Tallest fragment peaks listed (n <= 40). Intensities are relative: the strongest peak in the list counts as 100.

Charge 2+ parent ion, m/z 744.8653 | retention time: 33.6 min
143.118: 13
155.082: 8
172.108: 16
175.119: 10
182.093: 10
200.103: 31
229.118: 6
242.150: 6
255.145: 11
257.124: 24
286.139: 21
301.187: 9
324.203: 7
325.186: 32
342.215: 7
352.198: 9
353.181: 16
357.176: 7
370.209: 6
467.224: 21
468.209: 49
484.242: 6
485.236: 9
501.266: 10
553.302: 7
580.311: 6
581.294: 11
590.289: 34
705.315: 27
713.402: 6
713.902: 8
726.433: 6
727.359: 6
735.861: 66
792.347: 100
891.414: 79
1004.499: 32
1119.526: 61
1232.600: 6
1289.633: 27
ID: QAGIDIVSDGEQTR (prob. 99%)
Mods: none
Elemental formula: C60H101N19O25
Calculated monoisotopic mass: 1487.7216 Da
Error: -3.7 ppm
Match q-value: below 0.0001
Source protein: Methionine synthase (B12-independent) (Pden_1355, A1B1R3)
Position in protein: 53-66
Species: Paracoccus denitrificans
Explained peaks:
143.118: 13 unassigned
155.082: 8 unassigned
172.108: 16 a2
175.119: 10 y1
182.093: 10 b2-H2O
200.103: 31 b2
229.118: 6 internal ID
242.150: 6 internal AGI
255.145: 11 unassigned
257.124: 24 b3
286.139: 21 internal GID
301.187: 9 unassigned
324.203: 7 unassigned
325.186: 32 unassigned
342.215: 7 a4
352.198: 9 b4-H2O
353.181: 16 b4-NH3
357.176: 7 internal AGID
370.209: 6 b4
467.224: 21 b5-H2O
468.209: 49 b5-NH3
484.242: 6 unassigned
485.236: 9 b5
501.266: 10 unassigned
553.302: 7 unassigned
580.311: 6 b6-H2O
581.294: 11 b6-NH3
590.289: 34 y5
705.315: 27 y6
713.402: 6 unassigned
713.902: 8 unassigned
726.433: 6 unassigned
727.359: 6 unassigned
735.861: 66 prec-H2O++
792.347: 100 y7
891.414: 79 y8
1004.499: 32 y9
1119.526: 61 y10
1232.600: 6 y11
1289.633: 27 y12

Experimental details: The biological material was derived from Paracoccus denitrificans SD1. Recorded for this sample: material: cells. Cleaved with trypsin. Instrument used: Orbitrap Exploris 480. Fragmentation used: HCD.